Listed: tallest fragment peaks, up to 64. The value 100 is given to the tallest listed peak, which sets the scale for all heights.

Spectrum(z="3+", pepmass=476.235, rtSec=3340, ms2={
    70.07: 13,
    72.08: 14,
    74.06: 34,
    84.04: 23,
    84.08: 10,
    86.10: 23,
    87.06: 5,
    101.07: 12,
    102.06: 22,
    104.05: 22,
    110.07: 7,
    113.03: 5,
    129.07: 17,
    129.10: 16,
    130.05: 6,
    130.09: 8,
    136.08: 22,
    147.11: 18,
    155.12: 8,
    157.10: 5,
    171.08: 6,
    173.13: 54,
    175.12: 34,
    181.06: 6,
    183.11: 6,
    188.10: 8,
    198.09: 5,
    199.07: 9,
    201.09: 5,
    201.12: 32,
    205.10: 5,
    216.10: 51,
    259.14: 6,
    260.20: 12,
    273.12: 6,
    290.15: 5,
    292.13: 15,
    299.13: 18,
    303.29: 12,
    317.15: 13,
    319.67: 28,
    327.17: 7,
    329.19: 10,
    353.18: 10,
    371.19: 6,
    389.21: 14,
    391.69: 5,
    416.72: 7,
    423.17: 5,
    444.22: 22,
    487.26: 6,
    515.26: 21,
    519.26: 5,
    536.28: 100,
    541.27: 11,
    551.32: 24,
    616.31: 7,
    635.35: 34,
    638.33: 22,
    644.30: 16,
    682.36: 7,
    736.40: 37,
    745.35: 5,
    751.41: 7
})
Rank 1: SRAEAETMYQIK
P(correct): 99%
Modifications: none | Molecular formula: C60H99N17O21S | Share of listed intensity explained: 33% | Backbone bonds with an ion: 7 of 11 | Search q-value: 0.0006 | Protein: Keratin, type II cytoskeletal 8 (Krt8, P11679) | Protein positions: 280-291 | Species: Mus musculus
Peak annotations:
74.06: y1²⁺
551.32: y4
84.04: immonium E-H2O
86.10: immonium L/I
104.05: immonium M
102.06: immonium E
444.22: b4
136.08: immonium Y
515.26: b5
147.11: y1
129.10: y1-H2O
644.30: b6
260.20: y2
101.07: immonium Q
84.08: immonium K-NH3
130.09: y1-NH3
616.31: a6
682.36: y5
487.26: a5
423.17: int(MYQ)
745.35: b7

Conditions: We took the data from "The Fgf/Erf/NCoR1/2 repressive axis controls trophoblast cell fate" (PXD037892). The sample under study is from Mus musculus. Sample conditions: strain: TSGFP trophoblast stem cell line; material: trophoblast stem cells; genotype: Tbl1x-3xFlag overexpression; treatment: PD0325901; dose: 3 µM; extract: anti-FLAG co-immunoprecipitation of nuclear extract, on-bead digest; method: Q Exactive HF. enzyme=trypsin. Fragmentation = HCD.